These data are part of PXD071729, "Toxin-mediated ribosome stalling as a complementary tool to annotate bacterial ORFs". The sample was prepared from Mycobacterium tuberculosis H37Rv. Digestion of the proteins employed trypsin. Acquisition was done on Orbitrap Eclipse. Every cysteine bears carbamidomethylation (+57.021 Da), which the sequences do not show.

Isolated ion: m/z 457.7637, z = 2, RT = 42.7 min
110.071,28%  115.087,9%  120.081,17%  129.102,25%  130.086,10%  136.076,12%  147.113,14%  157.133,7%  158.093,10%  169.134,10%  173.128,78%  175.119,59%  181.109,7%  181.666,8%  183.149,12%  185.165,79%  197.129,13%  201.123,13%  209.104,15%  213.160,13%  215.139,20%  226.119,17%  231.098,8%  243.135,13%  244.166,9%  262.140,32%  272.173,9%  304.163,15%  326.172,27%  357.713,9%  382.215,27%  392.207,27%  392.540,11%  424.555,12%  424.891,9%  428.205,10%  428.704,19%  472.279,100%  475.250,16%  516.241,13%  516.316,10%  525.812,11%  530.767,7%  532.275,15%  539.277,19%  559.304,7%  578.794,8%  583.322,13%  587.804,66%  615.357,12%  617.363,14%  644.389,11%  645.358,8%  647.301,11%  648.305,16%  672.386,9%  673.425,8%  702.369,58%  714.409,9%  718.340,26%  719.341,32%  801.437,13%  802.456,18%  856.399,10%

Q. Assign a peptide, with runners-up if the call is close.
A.
#1 LVTEPIDK (0.99)

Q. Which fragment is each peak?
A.
y1 147.113
y2 262.140
y4 472.279
y6 702.369
y7 801.437
b2 213.160
y1-H2O 129.102
y1-NH3 130.086
a2 185.165
int(PID) 326.172

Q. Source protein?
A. Probable monoxygenase (Rv1393c, P71662), residues 308 to 315.

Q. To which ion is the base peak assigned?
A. m/z 472.279 corresponds to y4, i.e. the last 4 residues (PIDK), charge 1+.

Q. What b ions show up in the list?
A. b2.

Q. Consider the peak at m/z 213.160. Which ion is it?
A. m/z 213.160: b2, the first 2 residues (LV), charge 1+.